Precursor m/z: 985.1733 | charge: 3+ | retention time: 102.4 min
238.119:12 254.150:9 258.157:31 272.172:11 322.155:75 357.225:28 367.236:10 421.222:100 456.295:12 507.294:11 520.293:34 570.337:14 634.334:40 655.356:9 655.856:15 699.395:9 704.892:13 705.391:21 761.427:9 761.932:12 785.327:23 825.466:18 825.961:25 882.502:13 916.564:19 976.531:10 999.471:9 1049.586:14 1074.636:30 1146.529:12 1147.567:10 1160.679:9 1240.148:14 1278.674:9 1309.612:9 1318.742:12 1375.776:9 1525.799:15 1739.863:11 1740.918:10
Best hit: GTPVGLIVSHLPFGPTAYFTLC[Trioxidation]NVVM[Oxidation]R, probability 40% / something else, probability 60%
Peak labels: {"b3-H2O": 238.12, "internal PVG": 254.15, "y2-CH4SO": 258.16, "y2": 322.16, "y3-CH4SO": 357.23, "internal PVGL": 367.24, "y3": 421.22, "y4-CH4SO": 456.30, "b6-H2O": 507.29, "y4": 520.29, "y5-CH4SO": 570.34, "y5": 634.33, "y6": 785.33, "y8": 999.47, "b11": 1074.64, "y9": 1146.53, "y10": 1309.61, "b13": 1318.74, "b14": 1375.78}

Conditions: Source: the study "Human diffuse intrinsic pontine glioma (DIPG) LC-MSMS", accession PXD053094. Origin (species): Homo sapiens. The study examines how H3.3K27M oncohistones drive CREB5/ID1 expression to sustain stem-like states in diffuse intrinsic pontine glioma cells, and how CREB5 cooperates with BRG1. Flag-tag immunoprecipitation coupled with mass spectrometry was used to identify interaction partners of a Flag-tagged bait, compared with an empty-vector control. Sample details: material: anti-Flag immunoprecipitate from whole-cell lysate; extract: Flag affinity pull-down, SDS-PAGE gel bands. Proteins were digested with trypsin. Fragment spectra were generated by HCD and measured on Q Exactive HF.